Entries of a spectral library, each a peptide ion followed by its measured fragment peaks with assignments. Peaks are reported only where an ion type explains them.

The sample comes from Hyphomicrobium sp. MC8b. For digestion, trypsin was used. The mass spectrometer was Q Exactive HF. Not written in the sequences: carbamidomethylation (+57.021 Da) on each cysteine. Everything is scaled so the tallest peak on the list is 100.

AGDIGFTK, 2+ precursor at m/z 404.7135
74.061 [3.9] [Imm-T],
84.081 [33.0] [Imm-K-NH3],
86.097 [100.0] [Imm-L/I],
88.040 [4.6] [Imm-D],
101.071 [55.2] [a(2)],
120.081 [41.3] [Imm-F],
129.066 [74.4] [b(2)],
129.102 [45.0] [y(1)-H2O],
130.086 [31.5] [y(1)-NH3],
147.113 [51.3] [y(1)],
177.102 [22.0] [internal-GF-CO],
201.123 [42.4] [internal-DI-CO],
205.097 [24.8] [internal-GF],
229.117 [7.0] [internal-DI],
230.150 [32.3] [y(2)-H2O],
244.092 [41.4] [b(3)],
248.160 [87.3] [y(2)],
249.124 [6.2] [internal-FT],
286.139 [19.0] [internal-GDI],
306.145 [13.3] [internal-GFT],
343.160 [5.1] [internal-GDIG],
377.215 [5.0] [y(3)-H2O],
395.228 [14.9] [y(3)],
434.240 [5.6] [y(4)-H2O],
452.250 [59.4] [y(4)],
565.334 [18.5] [y(5)],
680.354 [5.0] [y(6)]
P(correct): 99%